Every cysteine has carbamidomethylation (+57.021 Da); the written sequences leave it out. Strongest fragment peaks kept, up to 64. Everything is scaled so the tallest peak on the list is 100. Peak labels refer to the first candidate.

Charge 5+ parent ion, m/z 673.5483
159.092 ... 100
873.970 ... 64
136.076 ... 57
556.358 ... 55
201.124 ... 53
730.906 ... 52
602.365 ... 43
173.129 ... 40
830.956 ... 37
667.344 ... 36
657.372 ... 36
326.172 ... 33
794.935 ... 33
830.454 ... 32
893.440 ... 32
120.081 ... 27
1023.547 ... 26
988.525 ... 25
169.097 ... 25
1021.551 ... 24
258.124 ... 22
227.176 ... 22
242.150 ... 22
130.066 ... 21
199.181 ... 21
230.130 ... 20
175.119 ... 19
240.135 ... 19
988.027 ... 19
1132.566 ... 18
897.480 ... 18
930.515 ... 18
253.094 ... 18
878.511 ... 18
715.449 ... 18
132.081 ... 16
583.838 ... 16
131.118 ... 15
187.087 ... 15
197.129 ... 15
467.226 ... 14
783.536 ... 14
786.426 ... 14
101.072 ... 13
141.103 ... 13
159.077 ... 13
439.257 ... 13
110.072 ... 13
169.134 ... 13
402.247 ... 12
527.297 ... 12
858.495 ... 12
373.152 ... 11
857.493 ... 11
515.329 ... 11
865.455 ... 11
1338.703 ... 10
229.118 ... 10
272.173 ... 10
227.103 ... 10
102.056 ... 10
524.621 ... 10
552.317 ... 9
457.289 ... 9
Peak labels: 175.12 = y1, 272.17 = y2, 457.29 = y4, 556.36 = y5, 897.48 = y8, 527.30 = y9++, 583.84 = y10++, 657.37 = y11++, 730.91 = y12++, 794.94 = y13++, 830.45 = y14++, 873.97 = y15++, 930.52 = y16++, 988.03 = y17++, 1023.55 = y18++, 201.12 = b2, 552.32 = b5, 667.34 = b6, 893.44 = b8, 1132.57 = b11, 786.43 = y13-NH3++, 865.46 = y15-NH3++, 173.13 = a2, 141.10 = int. PA-CO, 159.08 = int. SA, 169.10 = int. PA, 227.10 = int. PE, 229.12 = int. DL, 230.13 = int. AW-CO, 240.14 = int. PAA, 253.09 = int. HD, 258.12 = int. AW, 373.15 = int. WAD, 467.23 = int. TLHD, 101.07 = immonium Q, 102.06 = immonium E, 110.07 = immonium H, 120.08 = immonium F, 159.09 = immonium W, 830.96 = y14++ isotope, 988.53 = y17++ isotope
Proposed peptide: SLTLHDPEPAAWADLSAQFFLRPEDVGKPR (prob. 99%)
Mods: none
Bond coverage: 20 of 29
Source protein: Ubiquitin-activating enzyme E1 1 (NCU04370, Q7RWR0)
Location: 76-105

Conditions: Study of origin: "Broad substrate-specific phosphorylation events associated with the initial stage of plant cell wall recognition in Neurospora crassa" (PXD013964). Species sampled: Neurospora crassa. Cleaved with trypsin. The instrument used was Q Exactive.